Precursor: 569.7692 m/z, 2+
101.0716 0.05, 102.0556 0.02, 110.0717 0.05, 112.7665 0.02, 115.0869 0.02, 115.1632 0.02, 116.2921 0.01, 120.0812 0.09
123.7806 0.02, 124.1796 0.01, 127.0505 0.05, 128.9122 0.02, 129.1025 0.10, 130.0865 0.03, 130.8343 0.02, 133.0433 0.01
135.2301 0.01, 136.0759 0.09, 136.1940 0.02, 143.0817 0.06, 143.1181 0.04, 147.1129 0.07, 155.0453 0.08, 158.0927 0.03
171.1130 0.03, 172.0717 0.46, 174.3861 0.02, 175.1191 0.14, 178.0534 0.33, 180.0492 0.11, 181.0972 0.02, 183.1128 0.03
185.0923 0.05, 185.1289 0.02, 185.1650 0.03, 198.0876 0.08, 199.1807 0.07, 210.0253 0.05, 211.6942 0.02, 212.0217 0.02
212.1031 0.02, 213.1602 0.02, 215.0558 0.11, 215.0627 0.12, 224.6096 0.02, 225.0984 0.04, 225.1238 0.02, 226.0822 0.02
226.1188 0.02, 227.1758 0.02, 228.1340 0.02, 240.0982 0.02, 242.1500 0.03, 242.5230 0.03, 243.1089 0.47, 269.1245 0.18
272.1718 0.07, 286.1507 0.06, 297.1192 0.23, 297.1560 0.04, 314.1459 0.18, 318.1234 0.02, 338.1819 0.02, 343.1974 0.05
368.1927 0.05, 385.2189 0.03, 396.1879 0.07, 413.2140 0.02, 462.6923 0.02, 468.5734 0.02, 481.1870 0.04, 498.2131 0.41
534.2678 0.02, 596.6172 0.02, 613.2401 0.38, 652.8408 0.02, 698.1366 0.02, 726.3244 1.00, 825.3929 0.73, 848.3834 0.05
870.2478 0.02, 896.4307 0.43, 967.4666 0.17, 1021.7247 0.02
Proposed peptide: GNAAVLDYC[Carbamidomethyl]R (confidence 99%)
Chemical formula: C47H75N15O16S
Theoretical neutral mass: 1137.5237 Da
Intensity explained: 69%
Backbone bonds with an ion: 7 of 9
Species: Homo sapiens
Fragment assignments: 175.1191 (y1); 498.2131 (y3); 613.2401 (y4); 726.3244 (y5); 825.3929 (y6); 896.4307 (y7); 967.4666 (y8); 172.0717 (b2); 243.1089 (b3); 314.1459 (b4); 413.2140 (b5); 158.0927 (y1-NH3); 318.1234 (y2-NH3); 481.1870 (y3-NH3); 155.0453 (b2-NH3); 225.0984 (b3-H2O); 226.0822 (b3-NH3); 297.1192 (b4-NH3); 396.1879 (b5-NH3); 286.1507 (a4); 385.2189 (a5); 115.0869 (internal-AA-CO); 143.0817 (internal-AA); 143.1181 (internal-AV-CO); 171.1130 (internal-AV); 185.1650 (internal-VL-CO); 213.1602 (internal-VL); 242.1500 (internal-AAV); 133.0433 (imm(C(cam))); 136.0759 (imm(Y))

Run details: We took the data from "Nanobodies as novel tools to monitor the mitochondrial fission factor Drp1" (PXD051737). The specimen is from Homo sapiens. Conditions of this sample: strain: HEK293; material: cell lysate pull-down (bound fraction); extract: nanotrap immunoprecipitation. Protein digestion was performed with trypsin. What were the spectra measured on? Q Exactive HF. Charge deconvolution was applied to those fragments whose charge was readable.